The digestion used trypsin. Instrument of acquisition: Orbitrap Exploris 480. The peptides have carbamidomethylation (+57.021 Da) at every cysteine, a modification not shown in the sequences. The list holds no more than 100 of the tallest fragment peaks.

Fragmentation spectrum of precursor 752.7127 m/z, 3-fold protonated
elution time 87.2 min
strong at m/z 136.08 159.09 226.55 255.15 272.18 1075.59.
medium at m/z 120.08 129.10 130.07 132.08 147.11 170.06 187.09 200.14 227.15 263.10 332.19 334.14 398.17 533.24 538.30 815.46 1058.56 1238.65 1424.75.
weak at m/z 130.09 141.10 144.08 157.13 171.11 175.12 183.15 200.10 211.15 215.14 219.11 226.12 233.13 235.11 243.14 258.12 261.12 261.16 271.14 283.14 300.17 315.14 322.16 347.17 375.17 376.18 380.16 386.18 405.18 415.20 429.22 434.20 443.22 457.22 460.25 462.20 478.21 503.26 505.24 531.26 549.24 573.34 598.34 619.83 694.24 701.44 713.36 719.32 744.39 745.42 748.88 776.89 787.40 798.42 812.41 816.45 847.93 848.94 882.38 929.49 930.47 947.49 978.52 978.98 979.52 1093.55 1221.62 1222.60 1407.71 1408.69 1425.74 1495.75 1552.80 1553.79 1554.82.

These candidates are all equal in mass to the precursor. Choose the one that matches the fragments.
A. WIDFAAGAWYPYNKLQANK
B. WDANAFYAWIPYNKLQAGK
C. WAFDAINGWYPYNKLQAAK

Choice A, WIDFAAGAWYPYNKLQANK. b and y ions matched: 21 for A, 1 for B and 4 for C.

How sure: almost certain
Explained peaks: 120.08 [imm(F)]; 129.10 [y1-H2O]; 130.09 [y1-NH3]; 136.08 [imm(Y)]; 147.11 [y1]; 159.09 [imm(W)]; 200.10 [int(QA)]; 219.11 [int(FA)]; 233.13 [int(YP-CO)]; 235.11 [int(DF-CO)]; 243.14 [y2-H2O]; 258.12 [int(AW)]; 261.12 [int(YP)]; 261.16 [y2]; 263.10 [int(DF)]; 271.14 [int(AAGA)]; 272.18 [a2]; 300.17 [b2]; 332.19 [y3]; 334.14 [int(DFA)]; 347.17 [int(FAAG)]; 375.17 [int(PYN)]; 386.18 [int(AGAW)]; 405.18 [int(DFAA)]; 415.20 [b3]; 443.22 [y4-NH3]; 460.25 [y4]; 478.21 [int(GAWY)]; 503.26 [int(PYNK)]; 538.30 [y9^2]; 573.34 [y5]; 619.83 [y10^2]; 701.44 [y6]; 776.89 [y13^2]; 812.41 [y14^2]; 815.46 [y7]; 847.93 [y15^2]; 978.52 [y8]; 978.98 [y17^2]; 979.52 [y8 13C]; 1058.56 [y9-NH3]; 1075.59 [y9]; 1221.62 [y10-NH3]; 1238.65 [y10]; 1407.71 [y11-NH3]; 1424.75 [y11]; 1495.75 [y12]; 1552.80 [y13]; 1553.79 [y13 13C]